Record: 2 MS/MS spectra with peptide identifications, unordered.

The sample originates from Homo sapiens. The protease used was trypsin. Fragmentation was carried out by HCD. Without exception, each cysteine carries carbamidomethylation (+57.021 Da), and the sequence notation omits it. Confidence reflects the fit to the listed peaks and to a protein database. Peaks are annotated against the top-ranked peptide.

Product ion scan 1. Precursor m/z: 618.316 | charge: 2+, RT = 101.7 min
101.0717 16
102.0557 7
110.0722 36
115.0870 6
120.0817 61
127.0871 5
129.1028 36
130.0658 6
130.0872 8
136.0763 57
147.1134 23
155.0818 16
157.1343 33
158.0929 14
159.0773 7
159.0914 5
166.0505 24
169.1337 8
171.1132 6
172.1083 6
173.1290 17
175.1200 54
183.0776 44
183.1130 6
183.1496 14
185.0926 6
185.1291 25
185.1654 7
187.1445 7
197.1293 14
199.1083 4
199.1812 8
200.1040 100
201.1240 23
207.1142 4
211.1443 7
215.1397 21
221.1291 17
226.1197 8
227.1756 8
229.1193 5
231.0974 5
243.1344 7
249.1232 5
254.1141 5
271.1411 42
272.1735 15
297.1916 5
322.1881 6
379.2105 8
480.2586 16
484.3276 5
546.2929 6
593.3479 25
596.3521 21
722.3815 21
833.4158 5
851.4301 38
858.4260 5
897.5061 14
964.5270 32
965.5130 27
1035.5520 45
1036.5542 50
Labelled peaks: 175.1200 is y1, 322.1881 is y2, 379.2105 is y3, 480.2586 is y4, 593.3479 is y5, 722.3815 is y6, 851.4301 is y7, 1035.5520 is y9, 200.1040 is b2, 271.1411 is b3, 158.0929 is y1-NH3, 833.4158 is y7-H2O, 183.0776 is b2-NH3, 254.1141 is b3-NH3, 172.1083 is a2, 157.1343 is internal-AL-CO, 159.0773 is internal-TG, 185.1291 is internal-AL, 187.1445 is internal-LT-CO, 197.1293 is internal-LT-H2O, 215.1397 is internal-LT, 243.1344 is internal-LE, 101.0717 is imm(Q), 102.0557 is imm(E), 120.0817 is imm(F), 1036.5542 is y9 13C
Top hit: AQALEELTGFR isolated at M+1
How sure: probable, 90%
Modified residues: none; Intensity explained: 57%; Measured neutral mass: 1234.617 Da (M+1 peak)

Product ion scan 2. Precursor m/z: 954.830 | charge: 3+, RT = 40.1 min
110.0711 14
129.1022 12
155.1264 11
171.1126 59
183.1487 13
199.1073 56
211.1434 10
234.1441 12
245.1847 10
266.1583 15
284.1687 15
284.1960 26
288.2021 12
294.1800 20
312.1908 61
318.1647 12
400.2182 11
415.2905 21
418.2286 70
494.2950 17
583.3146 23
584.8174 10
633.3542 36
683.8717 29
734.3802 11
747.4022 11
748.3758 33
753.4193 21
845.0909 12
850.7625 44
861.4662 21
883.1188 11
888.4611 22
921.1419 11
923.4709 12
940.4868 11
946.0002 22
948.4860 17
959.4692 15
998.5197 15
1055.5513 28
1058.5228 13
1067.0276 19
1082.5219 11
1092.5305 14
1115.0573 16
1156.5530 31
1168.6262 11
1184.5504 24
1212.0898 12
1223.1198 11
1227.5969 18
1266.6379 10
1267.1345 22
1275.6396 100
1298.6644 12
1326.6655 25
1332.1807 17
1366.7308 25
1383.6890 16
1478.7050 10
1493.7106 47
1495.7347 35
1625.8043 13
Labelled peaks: 234.1441 is y2, 418.2286 is y4, 633.3542 is y6, 748.3758 is y7, 861.4662 is y8, 998.5197 is y9, 1055.5513 is y10, 1168.6262 is y11, 584.8174 is y11++, 1366.7308 is y13, 683.8717 is y13++, 1275.6396 is y23++, 850.7625 is y23+++, 1332.1807 is y24++, 888.4611 is y24+++, 199.1073 is b2, 312.1908 is b3, 1495.7347 is b13, 1115.0573 is b20++, 129.1022 is y1-H2O, 400.2182 is y4-H2O, 1266.6379 is y23-H2O++, 1267.1345 is y23-NH3++, 294.1800 is b3-H2O, 1478.7050 is b13-NH3, 923.4709 is b17-H2O++, 171.1126 is a2, 284.1960 is a3, 948.4860 is p-H2O+++, 183.1487 is internal-PL-CO, 211.1434 is internal-PL, 110.0711 is imm(H)
Top hit: TPLPTLNERDTEQPTLGHLDSKPSSK isolated at M+1
How sure: probable, 90%
Modified residues: none; Intensity explained: 62%; Measured neutral mass: 2861.468 Da (M+1 peak)